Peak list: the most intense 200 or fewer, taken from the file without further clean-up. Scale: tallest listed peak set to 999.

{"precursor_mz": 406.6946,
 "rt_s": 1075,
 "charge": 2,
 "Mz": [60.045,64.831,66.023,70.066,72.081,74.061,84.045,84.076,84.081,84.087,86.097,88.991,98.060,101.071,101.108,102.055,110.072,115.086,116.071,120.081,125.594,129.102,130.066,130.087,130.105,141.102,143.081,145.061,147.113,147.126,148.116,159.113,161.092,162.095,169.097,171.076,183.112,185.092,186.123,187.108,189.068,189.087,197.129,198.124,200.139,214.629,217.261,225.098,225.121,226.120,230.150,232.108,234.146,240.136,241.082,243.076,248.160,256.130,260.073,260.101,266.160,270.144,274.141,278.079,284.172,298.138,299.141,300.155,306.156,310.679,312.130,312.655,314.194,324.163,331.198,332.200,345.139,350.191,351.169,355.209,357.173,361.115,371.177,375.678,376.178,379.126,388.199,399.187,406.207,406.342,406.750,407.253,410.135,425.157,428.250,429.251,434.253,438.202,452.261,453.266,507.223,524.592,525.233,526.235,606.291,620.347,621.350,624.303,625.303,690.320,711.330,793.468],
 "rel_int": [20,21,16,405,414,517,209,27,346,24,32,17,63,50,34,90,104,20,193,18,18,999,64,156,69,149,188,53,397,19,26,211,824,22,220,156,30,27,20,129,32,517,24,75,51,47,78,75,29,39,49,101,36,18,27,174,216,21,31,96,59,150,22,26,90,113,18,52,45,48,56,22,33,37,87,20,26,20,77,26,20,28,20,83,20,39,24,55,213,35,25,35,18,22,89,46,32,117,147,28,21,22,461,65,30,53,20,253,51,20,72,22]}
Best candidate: TSVSSCTK, probability 99%
Mods: none; Theoretical neutral mass: 811.3746 Da; Intensity explained: 60%; Bond coverage: 7 of 7; Protein: 2-oxoglutarate dehydrogenase-like, mitochondrial (Ogdhl, E9Q7L0); Residues: 99-106; Species: Mus musculus; Observed mass: 811.375 Da; Residues the ladder does not order: none
Matched peaks:
| m/z | ion |
|---|---|
| 147.113 | y1 |
| 248.160 | y2 |
| 351.169 | y3 |
| 438.202 | y4 |
| 525.233 | y5 |
| 624.303 | y6 |
| 312.655 | y6(2+) |
| 711.330 | y7 |
| 189.087 | b2 |
| 129.102 | y1-H2O |
| 130.087 | y1-NH3 |
| 230.150 | y2-H2O |
| 507.223 | y5-H2O |
| 606.291 | y6-H2O |
| 171.076 | b2-H2O |
| 270.144 | b3-H2O |
| 357.173 | b4-H2O |
| 74.061 | a1 |
| 161.092 | a2 |
| 159.113 | internal SV-CO |
| 169.097 | internal SV-H2O |
| 187.108 | internal SV |
| 256.130 | internal SVS-H2O |
| 274.141 | internal SVS |
| 278.079 | internal SSC |
| 379.126 | internal SSCT |
| 60.045 | Imm-S |
| 72.081 | Imm-V |
| 84.081 | Imm-K-NH3 |
| 101.108 | Imm-K |
| 130.105 | y1-H2O isotope |
| 148.116 | y1 isotope |
| 162.095 | a2 isotope |
| 526.235 | y5 isotope |
| 625.303 | y6 isotope |

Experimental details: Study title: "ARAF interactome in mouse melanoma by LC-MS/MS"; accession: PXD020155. Derived from Mus musculus. Conditions of this sample: strain: NRAS-mutated mouse melanoma cells; material: cultured melanoma cells; medium: HAM F-12 with 10% fetal bovine serum; extract: anti-ARAF immunoprecipitation, on-bead tryptic digest. The digest was prepared with trypsin. Data were collected with HCD fragmentation on Q Exactive HF-X.